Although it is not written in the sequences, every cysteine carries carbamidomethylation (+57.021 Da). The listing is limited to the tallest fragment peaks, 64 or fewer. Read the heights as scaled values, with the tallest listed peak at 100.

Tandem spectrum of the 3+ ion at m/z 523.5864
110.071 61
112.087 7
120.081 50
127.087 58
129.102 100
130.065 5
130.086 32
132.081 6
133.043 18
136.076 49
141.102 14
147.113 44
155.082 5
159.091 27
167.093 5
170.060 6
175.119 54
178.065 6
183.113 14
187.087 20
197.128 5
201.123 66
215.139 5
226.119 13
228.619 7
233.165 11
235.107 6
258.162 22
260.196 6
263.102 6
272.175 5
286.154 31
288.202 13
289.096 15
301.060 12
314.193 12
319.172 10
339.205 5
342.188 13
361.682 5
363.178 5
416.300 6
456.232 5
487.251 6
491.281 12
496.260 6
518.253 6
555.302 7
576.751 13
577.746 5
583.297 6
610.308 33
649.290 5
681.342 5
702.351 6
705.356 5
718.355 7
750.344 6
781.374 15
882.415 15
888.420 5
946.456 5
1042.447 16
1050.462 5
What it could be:
1) VWIQCTGNPGHGSR - 0.99
Modifications: only the fixed ones
Intensity explained: 32%
Bond coverage: 8 of 13
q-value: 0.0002
Observed mass: 1567.737 Da
Order not fixed by the main ion series: V1-W2, I3-Q4, G7-N8, P9-G10, G12-S13
Explained peaks:
110.071 61 imm(H)
112.087 7 imm(R-NH3)
120.081 50 unknown
127.087 58 unknown
129.102 100 unknown
130.065 5 unknown
130.086 32 unknown
132.081 6 unknown
133.043 18 imm(C(cam))
136.076 49 unknown
141.102 14 unknown
147.113 44 unknown
155.082 5 unknown
159.091 27 imm(W)
167.093 5 unknown
170.060 6 unknown
175.119 54 y1
178.065 6 unknown
183.113 14 unknown
187.087 20 unknown
197.128 5 unknown
201.123 66 unknown
215.139 5 unknown
226.119 13 unknown
228.619 7 y4^2+
233.165 11 unknown
235.107 6 unknown
258.162 22 a2
260.196 6 unknown
263.102 6 unknown
272.175 5 unknown
286.154 31 b2
288.202 13 unknown
289.096 15 unknown
301.060 12 unknown
314.193 12 unknown
319.172 10 y3
339.205 5 unknown
342.188 13 unknown
361.682 5 unknown
363.178 5 unknown
416.300 6 unknown
456.232 5 y4
487.251 6 unknown
491.281 12 unknown
496.260 6 unknown
518.253 6 unknown
555.302 7 unknown
576.751 13 y11-H2O^2+
577.746 5 unknown
583.297 6 unknown
610.308 33 y6
649.290 5 unknown
681.342 5 unknown
702.351 6 unknown
705.356 5 unknown
718.355 7 unknown
750.344 6 unknown
781.374 15 y8
882.415 15 y9
888.420 5 unknown
946.456 5 unknown
1042.447 16 y10
1050.462 5 unknown

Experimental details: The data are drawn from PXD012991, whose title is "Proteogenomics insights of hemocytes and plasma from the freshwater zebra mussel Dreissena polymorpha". Taxonomy: Dreissena polymorpha. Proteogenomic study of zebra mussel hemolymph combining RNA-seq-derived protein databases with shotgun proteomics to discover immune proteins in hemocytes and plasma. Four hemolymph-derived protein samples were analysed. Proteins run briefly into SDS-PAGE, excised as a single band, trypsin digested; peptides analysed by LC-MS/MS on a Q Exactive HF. Digestion enzyme: trypsin.